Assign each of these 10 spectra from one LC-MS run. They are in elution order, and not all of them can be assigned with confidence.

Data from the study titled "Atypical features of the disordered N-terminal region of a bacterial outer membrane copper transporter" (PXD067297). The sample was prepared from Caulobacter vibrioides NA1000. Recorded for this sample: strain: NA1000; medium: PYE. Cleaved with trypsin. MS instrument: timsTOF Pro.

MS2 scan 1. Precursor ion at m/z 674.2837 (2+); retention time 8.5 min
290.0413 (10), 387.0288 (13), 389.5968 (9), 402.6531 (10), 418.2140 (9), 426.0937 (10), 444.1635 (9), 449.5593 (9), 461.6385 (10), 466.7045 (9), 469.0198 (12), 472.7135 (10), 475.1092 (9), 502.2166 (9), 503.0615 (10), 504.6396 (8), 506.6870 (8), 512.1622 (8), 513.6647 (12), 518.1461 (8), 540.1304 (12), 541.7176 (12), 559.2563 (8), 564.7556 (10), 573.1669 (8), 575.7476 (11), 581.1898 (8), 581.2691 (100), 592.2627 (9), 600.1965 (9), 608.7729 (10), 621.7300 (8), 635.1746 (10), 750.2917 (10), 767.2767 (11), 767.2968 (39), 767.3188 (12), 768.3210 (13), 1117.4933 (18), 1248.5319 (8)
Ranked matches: unknown

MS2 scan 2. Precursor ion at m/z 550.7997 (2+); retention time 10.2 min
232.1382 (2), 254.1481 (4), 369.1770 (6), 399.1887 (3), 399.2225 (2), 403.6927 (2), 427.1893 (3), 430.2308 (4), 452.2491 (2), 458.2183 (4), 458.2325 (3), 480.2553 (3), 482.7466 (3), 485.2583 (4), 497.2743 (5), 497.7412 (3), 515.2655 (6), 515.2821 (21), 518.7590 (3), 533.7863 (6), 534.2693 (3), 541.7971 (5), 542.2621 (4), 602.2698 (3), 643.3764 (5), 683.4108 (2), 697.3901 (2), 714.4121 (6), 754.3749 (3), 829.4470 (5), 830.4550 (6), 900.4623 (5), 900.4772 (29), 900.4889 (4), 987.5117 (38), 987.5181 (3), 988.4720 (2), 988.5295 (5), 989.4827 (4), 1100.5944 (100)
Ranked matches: no peptide assigned

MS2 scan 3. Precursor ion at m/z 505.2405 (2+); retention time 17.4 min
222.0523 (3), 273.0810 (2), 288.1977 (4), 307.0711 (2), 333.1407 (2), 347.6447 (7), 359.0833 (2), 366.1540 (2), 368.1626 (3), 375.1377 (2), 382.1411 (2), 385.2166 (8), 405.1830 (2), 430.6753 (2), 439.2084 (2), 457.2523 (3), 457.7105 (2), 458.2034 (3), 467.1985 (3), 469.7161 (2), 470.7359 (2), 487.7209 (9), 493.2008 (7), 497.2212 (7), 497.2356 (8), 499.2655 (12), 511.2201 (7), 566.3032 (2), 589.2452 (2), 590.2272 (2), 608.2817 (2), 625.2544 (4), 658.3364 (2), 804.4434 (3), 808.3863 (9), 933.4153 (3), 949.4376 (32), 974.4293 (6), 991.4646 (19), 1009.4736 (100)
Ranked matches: no reliable match

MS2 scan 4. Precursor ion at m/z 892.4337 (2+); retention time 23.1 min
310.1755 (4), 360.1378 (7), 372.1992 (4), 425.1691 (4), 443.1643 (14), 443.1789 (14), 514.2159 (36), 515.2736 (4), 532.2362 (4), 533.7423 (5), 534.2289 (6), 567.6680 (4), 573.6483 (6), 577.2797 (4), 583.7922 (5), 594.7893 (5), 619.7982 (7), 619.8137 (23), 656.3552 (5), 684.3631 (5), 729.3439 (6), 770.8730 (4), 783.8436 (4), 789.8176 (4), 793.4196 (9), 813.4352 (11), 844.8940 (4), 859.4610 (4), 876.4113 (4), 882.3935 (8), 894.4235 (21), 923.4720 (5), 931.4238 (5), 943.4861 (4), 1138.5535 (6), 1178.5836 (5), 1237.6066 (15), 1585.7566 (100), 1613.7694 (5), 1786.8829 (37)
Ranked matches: {"RPM(ox)MTRLPC(cam)MTAFR": "30%", "RPMM(ox)TRLPC(cam)MTAFR": "30%"}
Same sequence; the site is what is uncertain.
Interpreted peaks (first sequence):
310.1755 4 ?
360.1378 7 ?
372.1992 4 ?
425.1691 4 ?
443.1643 14 ?
443.1789 14 ?
514.2159 36 ?
515.2736 4 ?
532.2362 4 b4
533.7423 5 ?
534.2289 6 ?
567.6680 4 ?
573.6483 6 ?
577.2797 4 ?
583.7922 5 ?
594.7893 5 ?
619.7982 7 ?
619.8137 23 ?
656.3552 5 ?
684.3631 5 ?
729.3439 6 ?
770.8730 4 ?
783.8436 4 ?
789.8176 4 ?
793.4196 9 ?
813.4352 11 ?
844.8940 4 ?
859.4610 4 ?
876.4113 4 ?
882.3935 8 y7
894.4235 21 ?
923.4720 5 ?
931.4238 5 ?
943.4861 4 ?
1138.5535 6 ?
1178.5836 5 ?
1237.6066 15 ?
1585.7566 100 ?
1613.7694 5 ?
1786.8829 37 ?

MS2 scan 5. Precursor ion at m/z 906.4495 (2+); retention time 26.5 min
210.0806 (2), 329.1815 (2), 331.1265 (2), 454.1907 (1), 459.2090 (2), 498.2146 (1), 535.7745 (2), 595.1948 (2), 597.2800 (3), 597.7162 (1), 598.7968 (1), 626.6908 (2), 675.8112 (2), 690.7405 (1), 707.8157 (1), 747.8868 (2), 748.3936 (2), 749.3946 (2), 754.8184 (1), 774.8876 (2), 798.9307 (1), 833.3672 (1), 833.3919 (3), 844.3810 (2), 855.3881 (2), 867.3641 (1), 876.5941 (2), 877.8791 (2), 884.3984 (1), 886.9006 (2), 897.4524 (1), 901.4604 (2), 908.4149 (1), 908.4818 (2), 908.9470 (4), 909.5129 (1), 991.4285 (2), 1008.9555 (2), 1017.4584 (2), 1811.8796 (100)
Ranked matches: no peptide assigned

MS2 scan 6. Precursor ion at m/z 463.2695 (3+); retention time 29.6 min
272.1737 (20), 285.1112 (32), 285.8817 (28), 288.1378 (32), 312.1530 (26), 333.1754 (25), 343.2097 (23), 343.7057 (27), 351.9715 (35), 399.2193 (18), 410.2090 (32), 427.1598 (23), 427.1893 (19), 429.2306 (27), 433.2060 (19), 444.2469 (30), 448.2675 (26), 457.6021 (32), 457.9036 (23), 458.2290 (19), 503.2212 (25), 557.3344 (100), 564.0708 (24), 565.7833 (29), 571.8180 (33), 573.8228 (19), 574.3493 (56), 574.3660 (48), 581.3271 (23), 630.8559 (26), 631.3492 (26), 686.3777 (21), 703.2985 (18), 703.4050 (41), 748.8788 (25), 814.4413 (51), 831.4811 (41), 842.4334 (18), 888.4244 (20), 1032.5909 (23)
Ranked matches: none found

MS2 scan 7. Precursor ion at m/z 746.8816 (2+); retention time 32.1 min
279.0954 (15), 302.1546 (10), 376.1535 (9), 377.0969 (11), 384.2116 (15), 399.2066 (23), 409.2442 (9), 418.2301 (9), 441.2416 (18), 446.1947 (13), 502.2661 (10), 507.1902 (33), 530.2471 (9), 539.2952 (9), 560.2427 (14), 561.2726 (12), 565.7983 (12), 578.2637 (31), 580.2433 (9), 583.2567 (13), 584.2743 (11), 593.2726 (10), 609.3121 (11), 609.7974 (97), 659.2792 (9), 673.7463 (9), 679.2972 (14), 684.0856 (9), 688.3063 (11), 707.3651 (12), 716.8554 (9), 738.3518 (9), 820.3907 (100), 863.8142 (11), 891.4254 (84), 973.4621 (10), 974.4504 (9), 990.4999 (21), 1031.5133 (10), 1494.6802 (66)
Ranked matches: none found

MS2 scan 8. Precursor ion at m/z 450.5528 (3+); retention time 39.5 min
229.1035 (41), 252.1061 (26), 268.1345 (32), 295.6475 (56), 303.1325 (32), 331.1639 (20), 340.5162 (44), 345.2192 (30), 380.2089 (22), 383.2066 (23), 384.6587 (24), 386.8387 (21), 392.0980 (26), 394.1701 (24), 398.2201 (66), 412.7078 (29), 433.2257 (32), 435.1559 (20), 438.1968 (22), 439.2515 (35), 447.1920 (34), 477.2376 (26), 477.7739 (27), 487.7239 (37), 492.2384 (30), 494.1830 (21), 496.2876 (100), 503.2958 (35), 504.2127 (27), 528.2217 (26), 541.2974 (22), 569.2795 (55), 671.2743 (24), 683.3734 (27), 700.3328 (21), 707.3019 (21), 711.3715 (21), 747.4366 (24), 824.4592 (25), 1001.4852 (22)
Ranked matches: unassigned

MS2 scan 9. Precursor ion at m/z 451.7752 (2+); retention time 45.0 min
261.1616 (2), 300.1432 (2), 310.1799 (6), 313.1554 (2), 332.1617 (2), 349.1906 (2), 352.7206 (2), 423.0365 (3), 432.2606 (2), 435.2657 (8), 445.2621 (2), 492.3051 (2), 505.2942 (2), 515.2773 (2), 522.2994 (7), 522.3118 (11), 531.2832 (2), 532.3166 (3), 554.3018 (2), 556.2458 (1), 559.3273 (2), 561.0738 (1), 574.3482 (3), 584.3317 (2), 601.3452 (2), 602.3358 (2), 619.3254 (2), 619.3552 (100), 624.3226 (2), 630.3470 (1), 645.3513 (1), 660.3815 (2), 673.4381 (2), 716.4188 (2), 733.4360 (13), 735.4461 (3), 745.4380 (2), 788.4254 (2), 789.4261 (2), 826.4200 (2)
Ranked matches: none found

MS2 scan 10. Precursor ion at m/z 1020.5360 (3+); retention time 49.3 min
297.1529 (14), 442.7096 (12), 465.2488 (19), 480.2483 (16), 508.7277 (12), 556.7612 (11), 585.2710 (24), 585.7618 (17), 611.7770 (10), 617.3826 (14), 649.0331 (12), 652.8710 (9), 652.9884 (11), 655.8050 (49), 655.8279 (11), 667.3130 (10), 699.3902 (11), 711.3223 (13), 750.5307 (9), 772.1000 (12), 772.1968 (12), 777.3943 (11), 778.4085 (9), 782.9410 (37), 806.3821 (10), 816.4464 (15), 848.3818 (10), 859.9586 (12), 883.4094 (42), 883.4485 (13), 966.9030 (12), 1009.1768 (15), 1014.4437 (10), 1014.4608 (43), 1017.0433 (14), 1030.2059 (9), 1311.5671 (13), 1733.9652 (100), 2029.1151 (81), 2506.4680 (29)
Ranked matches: no confident match